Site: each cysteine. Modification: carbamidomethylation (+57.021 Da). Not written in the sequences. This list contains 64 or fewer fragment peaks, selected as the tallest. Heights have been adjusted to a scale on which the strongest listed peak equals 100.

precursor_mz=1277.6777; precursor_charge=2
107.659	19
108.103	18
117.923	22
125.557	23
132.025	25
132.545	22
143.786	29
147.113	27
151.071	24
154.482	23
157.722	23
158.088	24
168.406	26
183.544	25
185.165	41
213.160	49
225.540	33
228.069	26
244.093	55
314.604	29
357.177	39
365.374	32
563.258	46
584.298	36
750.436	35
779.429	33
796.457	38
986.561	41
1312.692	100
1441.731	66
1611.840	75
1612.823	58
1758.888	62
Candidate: VILNENIFGIEPNDHVLYLDVK (prob. 90%)
Modified residues: none
Monoisotopic mass: 2553.3479 Da
Mass error: -2.8 ppm
Matched intensity: 58%
Protein: Large ribosomal subunit protein uL4 (rplD, A0A0S3UJA6)
Protein positions: 17-38
Protein's organism: Prevotella intermedia
Observed mass: 2553.341 Da
Stretches of unproven order: V1-I2, L3-I7, G9-I10, P12-D14, H15-V16, L17-V21
Labelled peaks: 147.113: y(1), 750.436: y(6), 986.561: y(8), 1312.692: y(11), 1441.731: y(12), 1611.840: y(14), 1758.888: y(15), 213.160: b(2), 796.457: b(7), 779.429: b(7)-NH3, 185.165: a(2), 244.093: int(NE), 357.177: int(LNE), 563.258: int(PNDHV)

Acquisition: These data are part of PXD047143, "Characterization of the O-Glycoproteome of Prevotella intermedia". The biological source of the sample is Prevotella intermedia ATCC 25611 = DSM 20706. Recorded for this sample: strain: ATCC 25611. Proteolytic enzyme: trypsin. Measured on Orbitrap Fusion Lumos.